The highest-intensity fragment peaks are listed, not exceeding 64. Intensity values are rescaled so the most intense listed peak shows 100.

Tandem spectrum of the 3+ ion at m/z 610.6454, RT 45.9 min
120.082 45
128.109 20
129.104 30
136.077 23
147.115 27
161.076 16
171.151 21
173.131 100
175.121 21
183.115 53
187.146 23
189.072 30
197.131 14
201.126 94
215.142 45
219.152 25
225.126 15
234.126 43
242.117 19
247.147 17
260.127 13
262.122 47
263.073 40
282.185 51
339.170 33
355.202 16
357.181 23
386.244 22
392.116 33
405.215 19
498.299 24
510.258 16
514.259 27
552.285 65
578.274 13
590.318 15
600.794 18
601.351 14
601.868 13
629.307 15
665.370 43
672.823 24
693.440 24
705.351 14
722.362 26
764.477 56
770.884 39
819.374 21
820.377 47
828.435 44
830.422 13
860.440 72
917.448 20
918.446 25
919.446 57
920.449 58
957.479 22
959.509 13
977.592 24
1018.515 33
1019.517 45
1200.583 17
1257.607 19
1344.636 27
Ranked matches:
1. ISATLSGPWSYNDYKK | strong
Modifications: none; Calculated monoisotopic mass: 1828.8996 Da; Error: +8.1 ppm; Share of listed intensity explained: 29%; Bond coverage: 7 of 15; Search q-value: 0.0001; Protein: Extracellular solute-binding protein (C122C_0553, A0A9Q3XTF9); Location: 249-264; Neutral mass: 1828.914 Da
Fragment annotation: 147.115 -> y1 +K | 830.422 -> y6 | 917.448 -> y7 +S | 1200.583 -> y9 +PW | 600.794 -> y9^2+ | 1257.607 -> y10 +G | 629.307 -> y10^2+ | 1344.636 -> y11 +S | 672.823 -> y11^2+ | 201.126 -> b2 +IS | 129.104 -> y1-18 | 770.884 -> y13-18^2+ | 183.115 -> b2-18 | 355.202 -> b4-18 | 173.131 -> a2 | 242.117 -> internal SGP | 260.127 -> internal SAT | 136.077 -> Y immonium
Likely interfering peptide: M[Oxidation]DEYIFTER [z=2] - 175.121 -> y1 | 263.073 -> b2 | 392.116 -> b3 | 405.215 -> y3 | 552.285 -> y4 | 665.370 -> y5 | 828.435 -> y6 | 957.479 -> y7

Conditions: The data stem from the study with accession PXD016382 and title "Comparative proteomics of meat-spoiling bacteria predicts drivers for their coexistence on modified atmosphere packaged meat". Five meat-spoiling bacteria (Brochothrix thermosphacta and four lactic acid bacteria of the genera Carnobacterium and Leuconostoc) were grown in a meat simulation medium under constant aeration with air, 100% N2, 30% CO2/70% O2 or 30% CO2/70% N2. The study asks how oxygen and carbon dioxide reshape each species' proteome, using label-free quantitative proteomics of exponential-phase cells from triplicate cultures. The sample: material: bacterial cells; medium: meat simulation medium; time: exponential growth phase. Proteolytic enzyme: trypsin. Spectra were recorded on Q Exactive HF-X using HCD fragmentation.